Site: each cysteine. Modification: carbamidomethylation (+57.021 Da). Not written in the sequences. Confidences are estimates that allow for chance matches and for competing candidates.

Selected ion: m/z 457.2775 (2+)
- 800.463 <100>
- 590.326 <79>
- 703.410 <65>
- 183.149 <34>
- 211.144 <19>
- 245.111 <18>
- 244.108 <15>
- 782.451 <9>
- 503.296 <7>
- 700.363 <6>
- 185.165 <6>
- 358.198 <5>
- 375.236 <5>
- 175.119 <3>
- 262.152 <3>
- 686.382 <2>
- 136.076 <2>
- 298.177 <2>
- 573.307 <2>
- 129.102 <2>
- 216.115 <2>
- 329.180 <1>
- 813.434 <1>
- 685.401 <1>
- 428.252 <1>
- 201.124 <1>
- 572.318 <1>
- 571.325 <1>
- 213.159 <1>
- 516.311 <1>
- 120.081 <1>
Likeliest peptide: LPLSQLSR
Confidence in the match: 0.95
Not ruled out: LPISQLSR (0.05)
Mods: none; Formula: C40H72N12O12; Calculated mass: 912.5393 Da; Error: +1.3 ppm; Explained intensity: 84%; Cleavages seen: 7 of 7; Observed mass: 912.540 Da; Order not fixed by the main ion series: none
Fragment ions for the leading candidate: 175.12: y1, 183.15: a2, 201.12: int(LS), 211.14: b2, 262.15: y2, 298.18: int(PLS), 329.18: int(LSQ), 375.24: y3, 503.30: y4, 572.32: y5-H2O, 590.33: y5, 685.40: y6-H2O, 686.38: y6-NH3, 703.41: y6, 782.45: y7-H2O, 800.46: y7

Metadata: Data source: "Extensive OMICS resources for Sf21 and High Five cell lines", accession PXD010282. Species listed for the study: Spodoptera frugiperda and Trichoplusia ni. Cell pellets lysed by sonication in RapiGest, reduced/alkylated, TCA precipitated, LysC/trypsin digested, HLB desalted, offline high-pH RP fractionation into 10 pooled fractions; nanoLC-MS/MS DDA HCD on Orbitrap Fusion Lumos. Sample details: strain: High Five; material: cells; extract: tryptic peptides, high pH reversed-phase prefractionated; method: MaxQuant Andromeda peak list, HCD FTMS. Peptides were produced with trypsin as the protease. Charge deconvolution was applied to those fragments whose charge was readable.